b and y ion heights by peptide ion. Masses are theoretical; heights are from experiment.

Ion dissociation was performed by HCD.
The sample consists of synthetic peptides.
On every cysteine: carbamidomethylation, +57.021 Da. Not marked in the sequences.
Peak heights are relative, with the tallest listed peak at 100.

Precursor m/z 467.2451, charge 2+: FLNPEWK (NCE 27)
147.113 3 y_1
261.160 36 b_2
280.147 2 y_4++
333.192 31 y_2
337.169 2 y_5++
375.203 9 b_3
393.711 1 y_6++
462.235 5 y_3
559.287 61 y_4
601.298 1 b_5
673.330 100 y_5
786.414 25 y_6

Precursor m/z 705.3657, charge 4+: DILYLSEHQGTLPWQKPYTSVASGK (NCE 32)
147.113 10 y_1
204.134 12 y_2
229.118 79 b_2
291.166 15 y_3
342.202 26 b_3
362.203 12 y_4
455.237 8 y_9++
461.272 4 y_5
483.589 4 y_13+++
505.266 5 b_4
519.285 12 y_10++
548.304 6 y_6
649.352 23 y_7
662.346 10 y_18+++
676.354 6 y_12++
724.880 35 y_13++
734.371 15 y_20+++
734.378 15 b_13++
772.066 23 y_21+++
812.415 8 y_8
826.420 32 y_22+++
860.457 12 y_16++
864.115 35 y_23+++
872.443 5 b_23+++
909.468 100 y_9
924.486 8 y_17++
993.016 7 y_18++
1037.563 18 y_10
1101.053 10 y_20++
1157.595 5 y_21++
1165.621 7 y_11

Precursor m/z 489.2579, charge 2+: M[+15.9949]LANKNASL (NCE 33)
132.102 70 y_1
219.134 74 y_2
261.127 75 b_2
332.164 31 b_3
344.676 7 b_6++
380.195 13 b_7++
446.207 12 b_4
532.309 25 y_5
574.302 12 b_5
646.352 37 y_6
688.345 20 b_6
717.389 100 y_7
759.382 32 b_7
830.473 13 y_8
846.414 12 b_8

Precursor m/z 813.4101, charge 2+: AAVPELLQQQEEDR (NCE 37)
143.081 31 b_2
175.119 54 y_1
242.150 14 b_3
290.146 25 y_2
339.203 2 b_4
419.188 19 y_3
468.245 3 b_5
523.249 1 y_8++
548.231 19 y_4
579.791 1 y_9++
581.329 10 b_6
676.290 27 y_5
692.839 10 y_11++
804.348 52 y_6
932.407 88 y_7
1045.491 85 y_8
1158.575 64 y_9
1287.618 29 y_10
1384.670 100 y_11
1483.739 1 y_12

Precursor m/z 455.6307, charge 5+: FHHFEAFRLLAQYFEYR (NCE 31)
175.119 30 y_1
285.135 63 b_2
338.182 77 y_2
349.656 6 b_5++
358.175 2 b_8+++
395.870 3 b_9+++
422.194 26 b_3
433.565 14 b_10+++
457.244 11 b_11+++
467.225 100 y_3
499.930 2 b_12+++
536.759 15 b_8++
569.262 3 b_4
593.301 25 b_9++
614.293 35 y_4
649.843 40 b_10++
685.362 45 b_11++
749.391 23 b_12++
777.357 3 y_5